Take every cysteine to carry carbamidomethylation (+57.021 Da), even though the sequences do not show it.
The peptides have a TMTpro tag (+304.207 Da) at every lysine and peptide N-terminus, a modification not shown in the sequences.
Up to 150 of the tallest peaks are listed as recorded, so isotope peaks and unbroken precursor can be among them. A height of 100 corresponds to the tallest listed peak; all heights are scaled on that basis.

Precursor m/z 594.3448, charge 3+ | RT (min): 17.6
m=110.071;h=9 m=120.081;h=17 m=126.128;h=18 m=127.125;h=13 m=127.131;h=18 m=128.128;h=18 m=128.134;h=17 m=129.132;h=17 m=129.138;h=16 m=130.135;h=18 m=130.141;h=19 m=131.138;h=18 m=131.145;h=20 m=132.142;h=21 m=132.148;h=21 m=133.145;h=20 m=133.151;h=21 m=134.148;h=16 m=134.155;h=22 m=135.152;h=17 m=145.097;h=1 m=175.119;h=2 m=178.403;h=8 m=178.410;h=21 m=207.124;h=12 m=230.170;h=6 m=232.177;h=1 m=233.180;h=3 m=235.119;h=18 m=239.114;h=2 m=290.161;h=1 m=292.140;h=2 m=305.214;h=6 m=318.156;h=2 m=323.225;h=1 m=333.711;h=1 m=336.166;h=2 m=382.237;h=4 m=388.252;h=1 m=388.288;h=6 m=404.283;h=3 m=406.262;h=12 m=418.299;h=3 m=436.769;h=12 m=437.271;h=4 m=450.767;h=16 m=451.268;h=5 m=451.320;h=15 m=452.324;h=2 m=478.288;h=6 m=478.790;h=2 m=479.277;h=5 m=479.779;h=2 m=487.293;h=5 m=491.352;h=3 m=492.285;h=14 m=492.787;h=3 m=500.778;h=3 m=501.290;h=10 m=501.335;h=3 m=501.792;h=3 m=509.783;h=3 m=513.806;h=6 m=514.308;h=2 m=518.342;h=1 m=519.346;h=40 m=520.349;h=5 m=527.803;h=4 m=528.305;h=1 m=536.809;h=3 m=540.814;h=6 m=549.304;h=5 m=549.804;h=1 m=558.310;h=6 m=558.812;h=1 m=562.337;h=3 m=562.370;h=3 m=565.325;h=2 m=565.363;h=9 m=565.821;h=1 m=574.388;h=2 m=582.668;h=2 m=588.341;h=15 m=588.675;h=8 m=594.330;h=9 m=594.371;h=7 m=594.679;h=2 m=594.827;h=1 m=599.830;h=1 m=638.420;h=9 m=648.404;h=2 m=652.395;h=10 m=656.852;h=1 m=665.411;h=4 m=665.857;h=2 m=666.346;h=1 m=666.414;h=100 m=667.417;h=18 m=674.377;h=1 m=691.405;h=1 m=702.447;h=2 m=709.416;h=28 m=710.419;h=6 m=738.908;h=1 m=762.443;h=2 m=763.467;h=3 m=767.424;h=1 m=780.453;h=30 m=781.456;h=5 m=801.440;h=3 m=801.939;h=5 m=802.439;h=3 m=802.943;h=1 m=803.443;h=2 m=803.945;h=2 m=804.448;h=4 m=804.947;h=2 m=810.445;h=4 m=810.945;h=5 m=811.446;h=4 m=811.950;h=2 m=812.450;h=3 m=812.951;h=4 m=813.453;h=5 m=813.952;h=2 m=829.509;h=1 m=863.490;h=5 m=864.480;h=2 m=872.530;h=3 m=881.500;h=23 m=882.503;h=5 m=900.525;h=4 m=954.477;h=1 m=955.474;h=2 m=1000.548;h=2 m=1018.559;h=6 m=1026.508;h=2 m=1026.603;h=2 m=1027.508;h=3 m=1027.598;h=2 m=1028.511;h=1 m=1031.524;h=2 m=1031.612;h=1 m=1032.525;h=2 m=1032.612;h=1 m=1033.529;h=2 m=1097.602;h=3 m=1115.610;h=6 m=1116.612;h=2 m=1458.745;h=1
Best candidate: TIFPHTAGSNK, 99%
Monoisotopic mass: 1780.0129 Da
Precursor error: -0.2 ppm
Intensity explained: 79%
Cleavages seen: 10 of 10
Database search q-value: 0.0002
Source protein: BAR/IMD domain-containing adapter protein 2-like 1 (BAIAP2L1, Q9UHR4)
Protein positions: 346-356
Measured neutral mass: 1780.013 Da
Ions assigned: immonium H at 110.071 | immonium F at 120.081 | tag reporter at 126.128 | tag reporter at 127.125 | tag reporter at 127.131 | tag reporter at 128.128 | tag reporter at 128.134 | tag reporter at 129.132 | tag reporter at 129.138 | tag reporter at 130.135 | tag reporter at 130.141 | tag reporter at 131.138 | tag reporter at 131.145 | tag reporter at 132.142 | tag reporter at 132.148 | tag reporter at 133.145 | tag reporter at 133.151 | tag reporter at 134.148 | tag reporter at 134.155 | tag reporter at 135.152 | internal PH-CO at 207.124 | internal PH at 235.119 | internal HT at 239.114 | tag ion at 305.214 | internal PHT-H2O at 318.156 | internal PHT at 336.166 | b1 at 406.262 | b5 2+ at 450.767 | b5 2+ iso1 at 451.268 | y1 at 451.320 | y1 iso1 at 452.324 | a2 at 491.352 | b6-H2O 2+ at 492.285 | b6-H2O 2+ iso1 at 492.787 | y7-H2O 2+ at 500.778 | b6 2+ at 501.290 | b2-H2O at 501.335 | b6 2+ iso1 at 501.792 | y7 2+ at 509.783 | b2 at 519.346 | b2 iso1 at 520.349 | b7-H2O 2+ at 527.803 | b7-H2O 2+ iso1 at 528.305 | b7 2+ at 536.809 | y8-H2O 2+ at 549.304 | y8-H2O 2+ iso1 at 549.804 | y8 2+ at 558.310 | y8 2+ iso1 at 558.812 | b8 2+ at 565.325 | y2 at 565.363 | prec-H2O 3+ at 588.341 | prec-H2O 3+ iso1 at 588.675 | b9-H2O 2+ at 599.830 | a3 at 638.420 | b3-H2O at 648.404 | y3 at 652.395 | b10-H2O 2+ at 656.852 | b10 2+ at 665.857 | b3 at 666.414 | b3 iso1 at 667.417 | y4-H2O at 691.405 | y4 at 709.416 | y4 iso1 at 710.419 | y5-H2O at 762.443 | b4 at 763.467 | y5 at 780.453 | y5 iso1 at 781.456 | y6-H2O at 863.490 | y6-NH3 at 864.480 | a5 at 872.530 | y6 at 881.500 | y6 iso1 at 882.503 | b5 at 900.525 | y7-H2O at 1000.548 | y7 at 1018.559 | y8-H2O at 1097.602 | y8 at 1115.610 | y8 iso1 at 1116.612

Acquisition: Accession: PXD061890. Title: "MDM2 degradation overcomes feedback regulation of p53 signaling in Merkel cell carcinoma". Organism: Homo sapiens. Digestion of the proteins employed trypsin. Fragmentation: HCD; instrument: Orbitrap Fusion Lumos.